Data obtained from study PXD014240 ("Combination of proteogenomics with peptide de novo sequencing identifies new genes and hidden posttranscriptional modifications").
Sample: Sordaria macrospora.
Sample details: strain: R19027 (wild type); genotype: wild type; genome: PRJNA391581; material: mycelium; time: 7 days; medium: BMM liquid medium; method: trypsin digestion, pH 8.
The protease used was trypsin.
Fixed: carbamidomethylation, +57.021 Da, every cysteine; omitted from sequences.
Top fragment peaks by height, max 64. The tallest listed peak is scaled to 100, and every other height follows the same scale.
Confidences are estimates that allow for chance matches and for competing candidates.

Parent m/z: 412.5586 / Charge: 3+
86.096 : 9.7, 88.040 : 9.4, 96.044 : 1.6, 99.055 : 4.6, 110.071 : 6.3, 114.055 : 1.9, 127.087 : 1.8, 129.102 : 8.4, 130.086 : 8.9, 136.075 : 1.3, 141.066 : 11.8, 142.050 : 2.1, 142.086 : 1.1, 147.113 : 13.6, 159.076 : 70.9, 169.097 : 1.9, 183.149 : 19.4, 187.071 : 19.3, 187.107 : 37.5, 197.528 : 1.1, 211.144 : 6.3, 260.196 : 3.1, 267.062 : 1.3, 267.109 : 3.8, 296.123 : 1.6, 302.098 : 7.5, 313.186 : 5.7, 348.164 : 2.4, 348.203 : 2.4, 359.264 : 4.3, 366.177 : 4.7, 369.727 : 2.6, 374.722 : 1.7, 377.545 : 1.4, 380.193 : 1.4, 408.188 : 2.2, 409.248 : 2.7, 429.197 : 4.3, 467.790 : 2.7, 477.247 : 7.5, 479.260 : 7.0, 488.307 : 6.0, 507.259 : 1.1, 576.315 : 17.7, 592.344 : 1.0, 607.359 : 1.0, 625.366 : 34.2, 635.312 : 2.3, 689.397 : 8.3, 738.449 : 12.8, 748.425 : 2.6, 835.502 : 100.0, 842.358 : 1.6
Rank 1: DADVPIHEVIK 99%
Mods: none
Elemental formula: C55H90N14O18
Calculated monoisotopic mass: 1234.6558 Da
Precursor error: -1.4 ppm
Matched intensity: 82%
Backbone bonds with an ion: 9 of 10
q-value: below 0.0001
Source protein: MEMO1 protein (SMACR_07390, A0A8S8ZME7)
Position in protein: 247-257
Neutral mass: 1234.654 Da
What each peak is:
- 86.096: imm L/I
- 88.040: a1
- 110.071: imm H
- 129.102: y1-H2O
- 130.086: y1-NH3
- 147.113: y1
- 159.076: a2
- 183.149: internal PI-CO
- 187.071: b2
- 211.144: internal PI
- 260.196: y2
- 267.109: internal HE
- 302.098: b3
- 313.186: y5^2
- 348.164: internal HEV-H2O
- 348.203: internal PIH
- 359.264: y3
- 366.177: internal HEV
- 369.727: y6^2
- 380.193: internal IHE
- 409.248: y7-H2O^2
- 467.790: y8^2
- 477.247: internal PIHE
- 479.260: internal IHEV
- 488.307: y4
- 576.315: internal PIHEV
- 607.359: y5-H2O
- 625.366: y5
- 689.397: internal PIHEVI
- 738.449: y6
- 835.502: y7